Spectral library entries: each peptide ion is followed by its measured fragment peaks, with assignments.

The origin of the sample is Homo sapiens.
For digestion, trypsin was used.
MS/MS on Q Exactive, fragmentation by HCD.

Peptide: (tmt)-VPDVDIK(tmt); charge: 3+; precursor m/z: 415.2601
141.1021	22	?
156.1019	22	?
173.1495	41	?
175.1562	19	?
176.1595	34	?
183.1128	13	?
185.0919	13	int(PD-CO)
186.1529	18	?
187.1075	12	int(DV-CO)
188.1596	25	?
201.1232	212	?
213.0868	57	int(PD)
213.6491	15	?
215.1025	25	int(DV)
229.1660	22	?
229.1847	10	?
230.1701	629	tag ion
248.1805	30	?
266.1497	25	?
300.2401	11	?
301.2435	347	a1
312.1551	15	int(PDV)
328.2352	24	?
329.2383	709	b1
331.2549	36	?
343.2542	12	?
359.2487	29	y1-NH3
375.2726	36	?
376.2753	999	y1
386.2596	10	?
426.2902	13	b2
427.1819	39	int(PDVD)
443.3164	11	?
469.3332	41	?
488.3572	11	?
489.3594	281	y2
540.3151	32	?
541.3179	799	b3
586.3754	40	y3-H2O
604.3862	136	y3
612.3912	12	a4
640.3865	49	b4
755.4127	132	b5
Probability correct: 99%